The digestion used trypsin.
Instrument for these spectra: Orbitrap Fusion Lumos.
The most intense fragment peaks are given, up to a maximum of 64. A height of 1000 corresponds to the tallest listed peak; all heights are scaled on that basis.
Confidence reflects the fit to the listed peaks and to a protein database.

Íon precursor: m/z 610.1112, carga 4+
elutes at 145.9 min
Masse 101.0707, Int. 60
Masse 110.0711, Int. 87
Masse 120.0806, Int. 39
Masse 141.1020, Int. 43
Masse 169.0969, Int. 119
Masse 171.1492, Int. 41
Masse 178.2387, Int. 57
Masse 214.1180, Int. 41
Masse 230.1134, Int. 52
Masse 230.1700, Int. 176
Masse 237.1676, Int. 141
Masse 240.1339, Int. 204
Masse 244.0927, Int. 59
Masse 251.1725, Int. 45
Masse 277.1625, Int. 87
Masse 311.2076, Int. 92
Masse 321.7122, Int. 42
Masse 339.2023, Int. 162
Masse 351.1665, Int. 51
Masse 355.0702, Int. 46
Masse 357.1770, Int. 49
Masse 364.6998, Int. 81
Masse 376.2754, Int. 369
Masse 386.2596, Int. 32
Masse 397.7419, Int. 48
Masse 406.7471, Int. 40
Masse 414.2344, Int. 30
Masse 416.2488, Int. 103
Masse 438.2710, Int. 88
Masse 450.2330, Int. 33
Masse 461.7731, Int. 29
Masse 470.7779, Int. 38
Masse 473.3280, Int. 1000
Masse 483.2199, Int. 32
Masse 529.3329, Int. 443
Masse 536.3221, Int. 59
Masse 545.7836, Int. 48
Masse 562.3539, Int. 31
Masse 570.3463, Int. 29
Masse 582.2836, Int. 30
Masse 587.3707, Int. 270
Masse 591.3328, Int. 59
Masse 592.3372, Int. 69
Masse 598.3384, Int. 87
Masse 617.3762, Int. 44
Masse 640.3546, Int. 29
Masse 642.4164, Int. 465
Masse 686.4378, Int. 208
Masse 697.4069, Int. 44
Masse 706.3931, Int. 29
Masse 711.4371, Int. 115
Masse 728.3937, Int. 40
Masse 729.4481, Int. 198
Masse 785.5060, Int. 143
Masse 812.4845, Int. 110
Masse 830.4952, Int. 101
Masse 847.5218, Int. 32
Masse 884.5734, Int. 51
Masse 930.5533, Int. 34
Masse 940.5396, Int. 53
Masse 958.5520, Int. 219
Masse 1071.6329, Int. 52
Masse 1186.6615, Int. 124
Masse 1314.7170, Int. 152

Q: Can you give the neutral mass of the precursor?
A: Evaluating 4 × (m/z − 1.00728) gives 2436.416 Da.

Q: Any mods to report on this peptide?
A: Yes: a TMT 6/10/11-plex tag on the N-terminus and a TMT 6/10/11-plex tag on K18.

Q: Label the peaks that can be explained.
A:
y1 +K[+229.1629] 376.2754
y2 +P 473.3280
y2++ 237.1676
y3 +N 587.3707
y4 +V 686.4378
y5 +V 785.5060
y6 +V 884.5734
y9++ +PAA 562.3539
b1 +[+229.1629]-W 416.2488
b2 +L 529.3329
b3 +I 642.4164
b4 +S 729.4481
b5 +T 830.4952
b6 +Q 958.5520
b7 +L 1071.6329
b8 +D 1186.6615
b9 +Q 1314.7170
y3-NH3 570.3463
b4-H2O 711.4371
b5-H2O 812.4845
b6-H2O 940.5396
a6 930.5533
int PA-CO 141.1020
int PA 169.0969
int VN 214.1180
int TQ 230.1134
int PAA 240.1339
int DQ 244.0927
int PAAV 339.2023
int QLD 357.1770
int PAAVV 438.2710
imm Q 101.0707
cleaved tag 230.1700

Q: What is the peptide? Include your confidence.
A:
1. [+229.1629]-WLISTQLDQPAAVVVNPK[+229.1629] (prob. 0.99)